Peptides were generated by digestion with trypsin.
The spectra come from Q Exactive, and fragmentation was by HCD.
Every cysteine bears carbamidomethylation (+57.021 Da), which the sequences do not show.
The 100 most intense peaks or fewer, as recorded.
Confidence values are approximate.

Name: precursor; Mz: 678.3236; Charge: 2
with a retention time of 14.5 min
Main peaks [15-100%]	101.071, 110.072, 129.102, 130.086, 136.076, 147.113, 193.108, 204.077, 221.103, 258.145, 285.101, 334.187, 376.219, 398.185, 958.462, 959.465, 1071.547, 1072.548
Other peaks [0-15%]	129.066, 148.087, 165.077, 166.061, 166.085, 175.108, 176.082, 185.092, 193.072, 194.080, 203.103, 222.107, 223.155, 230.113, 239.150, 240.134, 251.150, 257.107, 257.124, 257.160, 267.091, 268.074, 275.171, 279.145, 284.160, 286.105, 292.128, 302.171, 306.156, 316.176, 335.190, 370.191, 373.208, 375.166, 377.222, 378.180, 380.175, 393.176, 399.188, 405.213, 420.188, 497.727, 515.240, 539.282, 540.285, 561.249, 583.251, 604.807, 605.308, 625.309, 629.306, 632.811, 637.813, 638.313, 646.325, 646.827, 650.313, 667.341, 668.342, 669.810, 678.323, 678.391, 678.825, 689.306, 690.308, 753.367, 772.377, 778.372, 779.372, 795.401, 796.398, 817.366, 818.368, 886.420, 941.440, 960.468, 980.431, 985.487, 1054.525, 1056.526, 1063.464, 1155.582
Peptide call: M[+15.9949]HIYQQYTQK (prob. 99%)
Modifications: oxidation on M1 | Elemental formula: C60H90N16O18S | Precursor error: -1.0 ppm | Explained intensity: 80% | Bond coverage: 9 of 9 | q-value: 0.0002 | Taxon: Coprothermobacter proteolyticus | Order taken from the database: none
Fragment matches:
101.071: Imm-Q
110.072: Imm-H
129.102: y1-H2O+
130.086: y1-NH3+
136.076: Imm-Y
147.113: y1+
221.103: b2-CH4SO+
222.107: b2-CH4SO+ 13C
223.155: internal-HI-CO
230.113: internal-TQ
251.150: internal-HI
257.107: a2+
257.124: internal-QQ
257.160: y2-H2O+
258.145: y2-NH3+
267.091: b2-H2O+
275.171: y2+
285.101: b2+
286.105: b2+ 13C
292.128: internal-YQ
334.187: b3-CH4SO+
335.190: b3-CH4SO+ 13C
370.191: a3+
375.166: internal-QYT-H2O
376.219: y3+
377.222: y3+ 13C
380.175: b3-H2O+
393.176: internal-QYT
398.185: b3+
399.188: b3+ 13C
405.213: internal-IYQ
420.188: internal-YQQ
539.282: y4+
540.285: y4+ 13C
561.249: b4+
583.251: internal-YQQY
604.807: y9++
605.308: y9++ 13C
625.309: b5-CH4SO+
646.325: prec-CH4SO++
646.827: prec-CH4SO++ 13C
650.313: y5-NH3+
667.341: y5+
668.342: y5+ 13C
669.810: prec-NH3++
678.323: prec++
678.825: prec++ 13C
689.306: b5+
690.308: b5+ 13C
753.367: b6-CH4SO+
778.372: y6-NH3+
779.372: y6-NH3+ 13C
795.401: y6+
796.398: y6+ 13C
817.366: b6+
818.368: b6+ 13C
941.440: y7-NH3+
958.462: y7+
959.465: y7+ 13C
960.468: y7+ 13C2
980.431: b7+
1054.525: y8-NH3+
1063.464: b8-H2O+
1071.547: y8+
1072.548: y8+ 13C